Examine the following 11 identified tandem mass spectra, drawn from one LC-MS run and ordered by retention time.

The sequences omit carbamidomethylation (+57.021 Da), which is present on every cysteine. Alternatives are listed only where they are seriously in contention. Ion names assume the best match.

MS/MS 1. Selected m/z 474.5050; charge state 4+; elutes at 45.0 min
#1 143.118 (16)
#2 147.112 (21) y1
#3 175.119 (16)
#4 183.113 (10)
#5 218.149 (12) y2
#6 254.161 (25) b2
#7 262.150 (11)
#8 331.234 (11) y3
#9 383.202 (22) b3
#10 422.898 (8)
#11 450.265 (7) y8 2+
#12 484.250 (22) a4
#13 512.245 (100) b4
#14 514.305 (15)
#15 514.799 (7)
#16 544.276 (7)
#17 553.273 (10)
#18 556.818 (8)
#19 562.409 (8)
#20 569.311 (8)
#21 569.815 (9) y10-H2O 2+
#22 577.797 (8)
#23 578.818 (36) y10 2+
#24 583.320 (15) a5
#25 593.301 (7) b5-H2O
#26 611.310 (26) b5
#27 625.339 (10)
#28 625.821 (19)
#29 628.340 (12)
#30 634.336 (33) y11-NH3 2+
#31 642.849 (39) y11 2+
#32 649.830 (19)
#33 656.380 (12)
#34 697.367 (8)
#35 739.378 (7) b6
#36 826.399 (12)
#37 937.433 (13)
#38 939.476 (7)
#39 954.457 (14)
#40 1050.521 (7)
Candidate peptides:
#1 RPEEVQEQRPSLDLAK | 99%
Elemental formula: C80H135N25O28
Theoretical neutral mass: 1893.9908 Da
Source protein: Protein FAM53B (FAM53B, Q14153)
Residues whose order the peaks leave open: R1-P2, E7-Q8, R9-D13

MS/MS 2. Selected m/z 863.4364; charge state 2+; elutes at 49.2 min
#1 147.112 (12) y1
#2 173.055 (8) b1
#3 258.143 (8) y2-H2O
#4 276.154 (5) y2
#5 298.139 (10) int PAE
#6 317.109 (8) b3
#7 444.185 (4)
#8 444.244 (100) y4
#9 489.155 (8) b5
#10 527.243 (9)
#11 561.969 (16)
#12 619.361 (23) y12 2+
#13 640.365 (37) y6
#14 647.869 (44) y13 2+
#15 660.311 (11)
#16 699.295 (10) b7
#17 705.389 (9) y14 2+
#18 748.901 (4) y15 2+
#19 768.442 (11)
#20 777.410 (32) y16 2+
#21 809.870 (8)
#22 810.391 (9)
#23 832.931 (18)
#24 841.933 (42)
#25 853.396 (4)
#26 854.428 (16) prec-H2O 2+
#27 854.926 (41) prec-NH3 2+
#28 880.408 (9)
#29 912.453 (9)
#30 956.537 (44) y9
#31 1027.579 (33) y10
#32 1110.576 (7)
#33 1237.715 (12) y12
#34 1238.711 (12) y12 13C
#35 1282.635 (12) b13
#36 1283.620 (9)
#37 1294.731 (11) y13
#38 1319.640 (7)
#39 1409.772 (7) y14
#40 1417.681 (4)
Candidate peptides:
#1 (+43.01)-EGSDGPLATSKPVPAEK | 99%
Elemental formula: C73H120N20O28
Theoretical neutral mass: 1724.8581 Da
Source protein: Signal recognition particle receptor subunit alpha (SRPRA, P08240)
Residues whose order the peaks leave open: P6-L7, T9-K11, P12-V13, P14-A15

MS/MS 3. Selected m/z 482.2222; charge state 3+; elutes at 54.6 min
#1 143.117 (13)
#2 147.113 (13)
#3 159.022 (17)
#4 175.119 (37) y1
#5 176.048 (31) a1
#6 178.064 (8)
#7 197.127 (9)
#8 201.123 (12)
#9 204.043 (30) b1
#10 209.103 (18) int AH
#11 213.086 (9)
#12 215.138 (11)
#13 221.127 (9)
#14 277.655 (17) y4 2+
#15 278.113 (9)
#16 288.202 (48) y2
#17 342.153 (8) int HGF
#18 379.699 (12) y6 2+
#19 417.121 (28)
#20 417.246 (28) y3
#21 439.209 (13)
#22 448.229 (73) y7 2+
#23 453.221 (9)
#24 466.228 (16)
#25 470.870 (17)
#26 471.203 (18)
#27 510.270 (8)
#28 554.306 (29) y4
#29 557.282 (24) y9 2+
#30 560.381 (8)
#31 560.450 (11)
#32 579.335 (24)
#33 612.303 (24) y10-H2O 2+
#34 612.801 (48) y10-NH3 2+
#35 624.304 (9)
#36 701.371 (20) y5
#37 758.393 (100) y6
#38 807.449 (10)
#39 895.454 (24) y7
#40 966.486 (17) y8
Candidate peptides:
#1 (+43.01)-CQFAHGFHELR | 99%
Elemental formula: C63H89N21O17S
Theoretical neutral mass: 1443.6466 Da
Source protein: mRNA decay activator protein ZFP36L2 (ZFP36L2, P47974)
Residues whose order the peaks leave open: none

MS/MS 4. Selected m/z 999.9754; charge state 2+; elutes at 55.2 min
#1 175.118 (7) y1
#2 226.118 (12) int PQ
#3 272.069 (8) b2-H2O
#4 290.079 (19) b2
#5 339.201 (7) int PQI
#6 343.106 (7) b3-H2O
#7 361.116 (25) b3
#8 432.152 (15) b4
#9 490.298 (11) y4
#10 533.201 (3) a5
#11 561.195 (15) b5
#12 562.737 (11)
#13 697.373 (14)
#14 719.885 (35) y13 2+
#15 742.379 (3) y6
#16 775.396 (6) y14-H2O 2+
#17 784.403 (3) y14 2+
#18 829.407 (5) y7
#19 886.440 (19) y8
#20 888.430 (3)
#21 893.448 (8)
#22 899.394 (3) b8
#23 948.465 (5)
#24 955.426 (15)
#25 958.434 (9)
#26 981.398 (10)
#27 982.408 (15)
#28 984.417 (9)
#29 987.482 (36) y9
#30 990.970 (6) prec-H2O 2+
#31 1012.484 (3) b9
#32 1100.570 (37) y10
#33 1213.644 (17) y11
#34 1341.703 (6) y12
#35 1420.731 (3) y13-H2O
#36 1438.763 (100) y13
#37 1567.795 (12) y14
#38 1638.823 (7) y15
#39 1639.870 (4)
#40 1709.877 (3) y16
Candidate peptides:
#1 CQ(+0.98)AAEPQIITGSHDTTIR | 99%
Elemental formula: C82H135N25O31S
Theoretical neutral mass: 1997.9477 Da
Source protein: Pleiotropic regulator 1 (PLRG1, O43660)
Residues whose order the peaks leave open: C1-Q2, H13-D14, T15-I17

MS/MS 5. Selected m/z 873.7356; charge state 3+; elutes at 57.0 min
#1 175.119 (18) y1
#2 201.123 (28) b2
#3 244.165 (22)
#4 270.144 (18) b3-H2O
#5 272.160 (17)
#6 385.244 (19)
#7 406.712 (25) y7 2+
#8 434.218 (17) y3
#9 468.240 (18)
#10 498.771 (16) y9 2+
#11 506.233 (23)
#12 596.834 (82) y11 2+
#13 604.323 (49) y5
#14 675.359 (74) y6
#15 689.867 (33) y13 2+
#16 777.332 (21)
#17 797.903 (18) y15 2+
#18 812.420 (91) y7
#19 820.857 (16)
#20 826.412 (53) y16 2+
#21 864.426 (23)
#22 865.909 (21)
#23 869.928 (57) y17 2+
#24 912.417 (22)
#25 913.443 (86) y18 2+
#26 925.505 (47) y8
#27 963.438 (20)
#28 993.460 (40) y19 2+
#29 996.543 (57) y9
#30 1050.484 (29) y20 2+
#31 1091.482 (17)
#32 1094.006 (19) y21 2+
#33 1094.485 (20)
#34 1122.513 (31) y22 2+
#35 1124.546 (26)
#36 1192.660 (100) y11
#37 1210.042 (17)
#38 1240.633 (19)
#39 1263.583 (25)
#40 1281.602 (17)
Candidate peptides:
#1 LSSSGSNCSSGSEGEPVALHAGICVR isolated at M+1 | 90%
Elemental formula: C104H172N34O41S2
Theoretical neutral mass: 2617.1861 Da
Source protein: Ubiquitin carboxyl-terminal hydrolase 24 (USP24, Q9UPU5)
Residues whose order the peaks leave open: L1-S2, S12-E13, G14-E15, P16-V17, G22-I23, C24-V25

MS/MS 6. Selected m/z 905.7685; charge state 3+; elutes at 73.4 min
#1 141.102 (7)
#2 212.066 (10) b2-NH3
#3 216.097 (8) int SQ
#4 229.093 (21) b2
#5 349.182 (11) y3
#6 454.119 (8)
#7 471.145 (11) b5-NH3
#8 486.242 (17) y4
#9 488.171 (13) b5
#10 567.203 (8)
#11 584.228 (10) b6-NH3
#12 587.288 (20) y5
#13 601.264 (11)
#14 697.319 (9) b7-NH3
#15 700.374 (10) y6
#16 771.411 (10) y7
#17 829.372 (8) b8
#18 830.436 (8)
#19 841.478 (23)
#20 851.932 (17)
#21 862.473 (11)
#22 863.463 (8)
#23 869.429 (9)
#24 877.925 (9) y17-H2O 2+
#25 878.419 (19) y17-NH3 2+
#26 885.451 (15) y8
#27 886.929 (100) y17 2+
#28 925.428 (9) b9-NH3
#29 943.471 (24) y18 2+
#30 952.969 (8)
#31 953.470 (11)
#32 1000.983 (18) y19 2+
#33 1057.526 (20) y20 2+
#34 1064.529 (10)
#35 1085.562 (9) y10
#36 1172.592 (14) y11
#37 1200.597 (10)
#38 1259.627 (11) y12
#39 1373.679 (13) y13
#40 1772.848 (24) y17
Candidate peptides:
#1 NNSGDILDIPSSQNSSSLNALTHSSR isolated at M+1 | 90%
Elemental formula: C109H180N36O45
Theoretical neutral mass: 2713.2903 Da
Source protein: Kinesin-like protein KIF14 (KIF14, Q15058)
Residues whose order the peaks leave open: S3-D5, P10-Q13, S17-L18, S24-R26

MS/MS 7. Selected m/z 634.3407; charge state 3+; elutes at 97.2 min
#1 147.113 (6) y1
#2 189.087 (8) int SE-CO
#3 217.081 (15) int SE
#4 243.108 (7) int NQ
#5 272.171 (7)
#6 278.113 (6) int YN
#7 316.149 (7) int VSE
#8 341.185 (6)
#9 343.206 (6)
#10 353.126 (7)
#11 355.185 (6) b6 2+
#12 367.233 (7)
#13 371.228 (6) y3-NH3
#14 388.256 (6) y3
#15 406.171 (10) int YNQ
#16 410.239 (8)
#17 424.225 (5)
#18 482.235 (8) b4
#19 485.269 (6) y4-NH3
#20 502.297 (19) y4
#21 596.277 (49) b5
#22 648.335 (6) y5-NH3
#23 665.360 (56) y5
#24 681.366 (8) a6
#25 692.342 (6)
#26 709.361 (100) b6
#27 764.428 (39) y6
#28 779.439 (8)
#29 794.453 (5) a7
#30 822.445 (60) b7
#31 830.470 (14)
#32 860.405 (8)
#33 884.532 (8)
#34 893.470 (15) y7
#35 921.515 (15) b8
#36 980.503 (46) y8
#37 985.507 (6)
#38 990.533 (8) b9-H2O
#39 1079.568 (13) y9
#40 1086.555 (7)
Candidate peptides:
#1 (+43.01)-TLSHNLLVSEVYNQLK | 99%
Elemental formula: C84H137N23O27
Theoretical neutral mass: 1900.0054 Da
Source protein: Cullin-4B (CUL4B, Q13620)
Residues whose order the peaks leave open: T1-H4, Q14-L15

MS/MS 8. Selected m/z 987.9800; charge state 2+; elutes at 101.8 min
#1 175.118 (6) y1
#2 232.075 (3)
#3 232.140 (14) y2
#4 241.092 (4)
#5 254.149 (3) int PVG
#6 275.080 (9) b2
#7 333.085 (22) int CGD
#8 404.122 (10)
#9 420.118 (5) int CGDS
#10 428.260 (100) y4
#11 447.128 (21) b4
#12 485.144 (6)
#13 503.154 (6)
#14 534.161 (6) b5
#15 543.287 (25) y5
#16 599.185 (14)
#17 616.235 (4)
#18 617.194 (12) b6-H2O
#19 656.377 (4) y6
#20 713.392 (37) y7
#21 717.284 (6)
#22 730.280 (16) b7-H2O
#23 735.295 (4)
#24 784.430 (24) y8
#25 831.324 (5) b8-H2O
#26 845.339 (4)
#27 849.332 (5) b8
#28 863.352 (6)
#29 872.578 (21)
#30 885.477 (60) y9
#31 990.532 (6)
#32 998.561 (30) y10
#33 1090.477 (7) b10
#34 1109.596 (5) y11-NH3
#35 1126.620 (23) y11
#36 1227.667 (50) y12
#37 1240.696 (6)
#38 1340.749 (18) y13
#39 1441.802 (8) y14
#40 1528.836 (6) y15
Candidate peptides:
#1 (+43.01)-ACGDSTLTQITAGLDPVGR | 99%
Elemental formula: C80H135N25O31S
Theoretical neutral mass: 1973.9477 Da
Source protein: Guanine nucleotide-binding protein G(I)/G(S)/G(T) subunit beta-2 (GNB2, P62879)
Residues whose order the peaks leave open: A1-C2, G3-D4, P16-V17

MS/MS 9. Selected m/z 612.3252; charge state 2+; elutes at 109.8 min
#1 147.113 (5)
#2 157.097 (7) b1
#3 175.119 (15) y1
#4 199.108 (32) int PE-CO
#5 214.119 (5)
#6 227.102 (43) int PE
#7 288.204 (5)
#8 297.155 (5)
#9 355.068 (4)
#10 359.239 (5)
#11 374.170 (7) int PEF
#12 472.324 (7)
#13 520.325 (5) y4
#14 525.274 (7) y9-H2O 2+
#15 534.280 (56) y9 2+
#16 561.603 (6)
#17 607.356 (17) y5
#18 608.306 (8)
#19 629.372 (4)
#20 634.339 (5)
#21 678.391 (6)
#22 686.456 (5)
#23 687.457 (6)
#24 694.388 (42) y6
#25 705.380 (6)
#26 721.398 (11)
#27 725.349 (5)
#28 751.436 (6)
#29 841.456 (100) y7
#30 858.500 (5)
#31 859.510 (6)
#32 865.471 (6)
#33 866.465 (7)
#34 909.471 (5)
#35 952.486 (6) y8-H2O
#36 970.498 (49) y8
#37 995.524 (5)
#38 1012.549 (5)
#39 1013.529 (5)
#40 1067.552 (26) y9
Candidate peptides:
#1 (+43.01)-IPEFSSFVVR | 99%
Elemental formula: C57H86N14O16
Theoretical neutral mass: 1222.6346 Da
Source protein: Aspartate--tRNA ligase, mitochondrial (DARS2, Q6PI48)
Residues whose order the peaks leave open: F7-V9

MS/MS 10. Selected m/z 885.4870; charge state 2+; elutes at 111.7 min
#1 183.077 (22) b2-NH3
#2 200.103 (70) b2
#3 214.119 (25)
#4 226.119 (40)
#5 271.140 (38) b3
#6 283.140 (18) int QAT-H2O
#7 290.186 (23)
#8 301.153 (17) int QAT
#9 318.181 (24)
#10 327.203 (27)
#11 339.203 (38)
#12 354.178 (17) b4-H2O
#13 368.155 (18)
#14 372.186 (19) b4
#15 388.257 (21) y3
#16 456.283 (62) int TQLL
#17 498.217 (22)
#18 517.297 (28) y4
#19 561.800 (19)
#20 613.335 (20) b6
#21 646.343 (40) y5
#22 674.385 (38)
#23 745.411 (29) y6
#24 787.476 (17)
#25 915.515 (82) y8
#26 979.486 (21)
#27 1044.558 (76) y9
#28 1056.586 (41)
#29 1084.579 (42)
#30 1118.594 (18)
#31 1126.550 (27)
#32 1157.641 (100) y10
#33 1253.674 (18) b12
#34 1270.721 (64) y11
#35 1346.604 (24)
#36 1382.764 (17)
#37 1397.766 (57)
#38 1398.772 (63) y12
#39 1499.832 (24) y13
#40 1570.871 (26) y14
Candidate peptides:
#1 AQATQLLEGLVQ(+0.98)ELQK | 99%
Elemental formula: C77H132N20O27
Theoretical neutral mass: 1768.9571 Da
Source protein: Signal transducer and activator of transcription 5A (STAT5A, P42229)
Residues whose order the peaks leave open: A1-Q2, G9-L10, L14-K16

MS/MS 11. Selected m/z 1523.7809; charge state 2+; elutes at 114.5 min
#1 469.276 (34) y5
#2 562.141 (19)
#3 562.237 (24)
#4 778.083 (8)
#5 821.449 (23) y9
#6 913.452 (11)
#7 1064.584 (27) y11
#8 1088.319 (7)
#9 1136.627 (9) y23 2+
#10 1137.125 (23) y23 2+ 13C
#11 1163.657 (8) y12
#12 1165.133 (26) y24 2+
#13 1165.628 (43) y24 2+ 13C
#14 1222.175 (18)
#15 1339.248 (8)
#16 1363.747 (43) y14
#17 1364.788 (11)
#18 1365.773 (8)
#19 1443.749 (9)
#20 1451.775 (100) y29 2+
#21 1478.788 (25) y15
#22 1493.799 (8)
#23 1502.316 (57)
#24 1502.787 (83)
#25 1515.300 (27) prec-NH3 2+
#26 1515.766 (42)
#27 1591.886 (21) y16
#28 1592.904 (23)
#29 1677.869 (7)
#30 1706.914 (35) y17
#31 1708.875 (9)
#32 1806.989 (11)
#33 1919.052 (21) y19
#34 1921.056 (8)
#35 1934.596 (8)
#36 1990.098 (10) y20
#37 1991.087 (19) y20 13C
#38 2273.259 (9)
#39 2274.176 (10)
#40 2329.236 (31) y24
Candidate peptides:
#1 (+43.01)-TPESFLGPNAALVDLDSLVSRPGPTPPGAK | 90%
Elemental formula: C135H216N36O44
Theoretical neutral mass: 3045.5771 Da
Source protein: Epsin-1 (EPN1, Q9Y6I3)
Residues whose order the peaks leave open: P2-L6, P8-A10, L12-V13, S17-L18, S20-R21, P22-T25, P26-K30

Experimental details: Material from Homo sapiens was analysed. Sample conditions: strain: NB4; material: cells; medium: RPMI-1640; method: label-free nanoLC-MS/MS, Q Exactive, Top10 HCD. Protease: trypsin. Fragment ions were generated by HCD.